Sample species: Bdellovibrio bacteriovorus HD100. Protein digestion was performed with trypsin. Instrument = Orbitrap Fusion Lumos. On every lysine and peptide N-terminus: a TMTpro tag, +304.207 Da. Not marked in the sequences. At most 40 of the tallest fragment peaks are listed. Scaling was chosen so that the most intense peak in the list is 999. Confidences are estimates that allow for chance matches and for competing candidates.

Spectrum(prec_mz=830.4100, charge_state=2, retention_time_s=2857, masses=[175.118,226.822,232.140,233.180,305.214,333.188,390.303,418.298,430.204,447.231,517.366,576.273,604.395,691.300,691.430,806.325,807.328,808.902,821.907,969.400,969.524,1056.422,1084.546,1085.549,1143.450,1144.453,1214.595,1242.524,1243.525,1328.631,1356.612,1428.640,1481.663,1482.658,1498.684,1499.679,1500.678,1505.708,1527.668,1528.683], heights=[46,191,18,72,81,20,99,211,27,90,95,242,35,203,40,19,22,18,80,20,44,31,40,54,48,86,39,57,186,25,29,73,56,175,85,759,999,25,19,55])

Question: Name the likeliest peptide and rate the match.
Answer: IVSSYDDENTGR
How sure: 99%

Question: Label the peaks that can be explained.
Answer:
175.118: y1
232.140: y2
305.214: cleaved tag
333.188: y3
390.303: a1
418.298: b1
430.204: y4-NH3
447.231: y4
517.366: b2
576.273: y5
604.395: b3
691.300: y6
691.430: b4
806.325: y7
969.524: b6
1056.422: y9
1084.546: b7
1085.549: b7 13C
1143.450: y10
1242.524: y11

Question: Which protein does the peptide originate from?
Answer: Uncharacterized protein (Bd0675, Q6MQ12), residues 87 to 98.

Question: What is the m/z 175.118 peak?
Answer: At m/z 175.118 the ion is y1, which denotes the last residue (R), charge 1+.